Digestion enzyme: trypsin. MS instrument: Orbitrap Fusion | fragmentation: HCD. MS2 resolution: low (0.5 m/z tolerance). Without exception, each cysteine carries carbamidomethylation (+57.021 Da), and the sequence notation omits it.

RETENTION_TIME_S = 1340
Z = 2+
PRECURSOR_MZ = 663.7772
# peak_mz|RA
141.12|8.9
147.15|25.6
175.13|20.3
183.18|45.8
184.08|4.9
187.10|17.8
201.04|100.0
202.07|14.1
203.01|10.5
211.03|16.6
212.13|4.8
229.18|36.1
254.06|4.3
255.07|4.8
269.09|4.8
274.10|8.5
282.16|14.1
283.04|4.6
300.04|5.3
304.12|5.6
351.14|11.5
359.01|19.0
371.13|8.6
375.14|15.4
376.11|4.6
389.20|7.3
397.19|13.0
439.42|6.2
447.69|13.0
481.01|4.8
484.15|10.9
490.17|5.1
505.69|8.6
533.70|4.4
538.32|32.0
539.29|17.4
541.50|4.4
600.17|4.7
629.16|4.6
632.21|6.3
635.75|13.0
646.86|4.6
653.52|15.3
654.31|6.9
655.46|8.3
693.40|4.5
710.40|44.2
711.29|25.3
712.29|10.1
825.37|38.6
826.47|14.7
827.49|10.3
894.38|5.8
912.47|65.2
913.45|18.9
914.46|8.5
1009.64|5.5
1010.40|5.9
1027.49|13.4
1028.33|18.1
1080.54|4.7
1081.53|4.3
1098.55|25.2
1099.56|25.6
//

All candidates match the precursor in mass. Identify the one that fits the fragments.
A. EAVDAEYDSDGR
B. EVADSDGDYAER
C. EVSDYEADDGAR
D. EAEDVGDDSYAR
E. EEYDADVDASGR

B; EVADSDGDYAER. Matches (b and y ions) = 6 for A, 12 for B, 5 for C, 3 for D and 2 for E.

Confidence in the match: confident, 99%
Marked peaks: 175.13 y(1), 201.04 a(2), 229.18 b(2), 282.16 b(3)-18, 304.12 y(2), 375.14 y(3), 376.11 y(3) 13C, 397.19 b(4)-18, 538.32 y(4), 693.40 y(6)-17, 710.40 y(6), 711.29 y(6) 13C, 825.37 y(7), 826.47 y(7) 13C, 894.38 y(8)-18, 912.47 y(8), 913.45 y(8) 13C, 1010.40 y(9)-17, 1027.49 y(9), 1080.54 y(10)-18, 1098.55 y(10)